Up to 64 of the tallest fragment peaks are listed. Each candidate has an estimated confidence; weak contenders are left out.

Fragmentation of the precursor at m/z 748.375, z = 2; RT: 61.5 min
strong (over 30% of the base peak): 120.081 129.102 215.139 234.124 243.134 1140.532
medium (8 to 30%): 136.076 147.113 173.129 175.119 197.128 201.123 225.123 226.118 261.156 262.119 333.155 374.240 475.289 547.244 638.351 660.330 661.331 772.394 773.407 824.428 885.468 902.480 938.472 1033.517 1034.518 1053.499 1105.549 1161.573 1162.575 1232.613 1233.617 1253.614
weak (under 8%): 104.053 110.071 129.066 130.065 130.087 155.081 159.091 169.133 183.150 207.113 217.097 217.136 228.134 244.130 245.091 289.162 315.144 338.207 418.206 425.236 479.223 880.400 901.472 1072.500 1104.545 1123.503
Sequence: EILSDNWYTLNK
Reliability: 0.99
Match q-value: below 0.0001
Precursor neutral mass: 1494.735 Da
Order not shown by the fragments: E1-I2
Matched peaks: 129.102 y1-H2O | 130.087 y1-NH3 | 136.076 imm(Y) | 147.113 y1 | 159.091 imm(W) | 173.129 internal LS-CO | 201.123 internal LS | 215.139 a2 | 225.123 b2-H2O | 228.134 internal LN | 243.134 b2 | 244.130 y2-NH3 | 261.156 y2 | 338.207 b3-H2O | 374.240 y3 | 425.236 b4-H2O | 475.289 y4 | 638.351 y5 | 824.428 y6 | 938.472 y7 | 1053.499 y8 | 1123.503 y9-NH3 | 1140.532 y9 | 1253.614 y10

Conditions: Sample from Maribacter sp. MAR_2009_72. The peptides result from digestion with trypsin. Instrument = Q Exactive HF; fragmentation = HCD.